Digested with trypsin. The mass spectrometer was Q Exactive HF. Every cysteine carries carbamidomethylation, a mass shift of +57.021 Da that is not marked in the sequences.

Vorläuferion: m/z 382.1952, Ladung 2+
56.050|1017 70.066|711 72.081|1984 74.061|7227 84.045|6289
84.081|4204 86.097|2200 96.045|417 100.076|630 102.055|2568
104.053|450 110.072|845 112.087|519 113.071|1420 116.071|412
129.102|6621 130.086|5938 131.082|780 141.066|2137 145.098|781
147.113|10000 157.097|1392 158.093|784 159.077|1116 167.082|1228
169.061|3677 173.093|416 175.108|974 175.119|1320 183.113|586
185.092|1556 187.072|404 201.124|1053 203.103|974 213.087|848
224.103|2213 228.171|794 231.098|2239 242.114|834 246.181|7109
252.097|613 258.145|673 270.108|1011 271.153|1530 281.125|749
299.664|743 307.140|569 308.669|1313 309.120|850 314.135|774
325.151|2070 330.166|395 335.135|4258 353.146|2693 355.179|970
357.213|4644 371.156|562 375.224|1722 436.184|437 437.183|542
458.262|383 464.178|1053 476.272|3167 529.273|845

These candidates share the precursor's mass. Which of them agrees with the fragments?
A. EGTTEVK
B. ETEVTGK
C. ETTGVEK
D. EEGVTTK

Option A. For the b and y ions, the match counts are 5 for A, 2 for B, 3 for C and 1 for D.

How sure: secure, 99%
Peak labels:
m/z 72.081: imm V
m/z 74.061: imm T
m/z 84.045: imm E-H2O
m/z 84.081: imm K-NH3
m/z 102.055: a1
m/z 129.102: y1-H2O
m/z 130.086: y1-NH3
m/z 147.113: y1
m/z 159.077: a2
m/z 169.061: b2-H2O
m/z 187.072: b2
m/z 228.171: y2-H2O
m/z 246.181: y2
m/z 270.108: b3-H2O
m/z 308.669: y6-H2O++
m/z 330.166: TEV internal
m/z 357.213: y3-H2O
m/z 371.156: b4-H2O
m/z 375.224: y3
m/z 458.262: y4-H2O
m/z 476.272: y4